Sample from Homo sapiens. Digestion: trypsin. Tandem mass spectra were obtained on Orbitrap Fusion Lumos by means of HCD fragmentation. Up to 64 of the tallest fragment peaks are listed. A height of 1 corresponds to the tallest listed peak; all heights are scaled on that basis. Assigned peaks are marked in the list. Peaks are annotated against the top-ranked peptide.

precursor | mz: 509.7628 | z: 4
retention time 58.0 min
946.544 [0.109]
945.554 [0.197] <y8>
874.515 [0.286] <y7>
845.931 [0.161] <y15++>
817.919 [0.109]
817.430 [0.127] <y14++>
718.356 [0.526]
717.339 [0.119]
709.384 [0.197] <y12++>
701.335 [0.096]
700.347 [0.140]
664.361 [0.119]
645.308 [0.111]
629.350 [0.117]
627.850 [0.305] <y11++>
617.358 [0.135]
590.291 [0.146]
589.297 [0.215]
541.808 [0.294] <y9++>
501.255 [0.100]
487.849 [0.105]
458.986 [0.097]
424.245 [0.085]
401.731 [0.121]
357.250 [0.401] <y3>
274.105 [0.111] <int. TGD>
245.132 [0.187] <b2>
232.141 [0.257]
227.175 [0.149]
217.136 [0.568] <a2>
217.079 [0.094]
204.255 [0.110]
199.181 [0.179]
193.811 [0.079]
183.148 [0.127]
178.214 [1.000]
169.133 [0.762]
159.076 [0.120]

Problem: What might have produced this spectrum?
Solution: LMTGDTYTAHAGAK(gg)FPIK
Confidence: confident
Also possible: none

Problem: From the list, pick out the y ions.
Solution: y3, y7, y8, y9, y11, y12, y14 and y15.

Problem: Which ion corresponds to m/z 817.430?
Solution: The ion y14++ gives the peak at m/z 817.430; it corresponds to the last 14 residues (DTYTAHAGAKFPIK), charge 2+.

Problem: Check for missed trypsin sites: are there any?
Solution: None were missed.

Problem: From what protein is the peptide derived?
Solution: Tyrosine-protein kinase ABL1 (ABL1, P00519), residues 387 to 404; number of other genes with the same peptide: 1.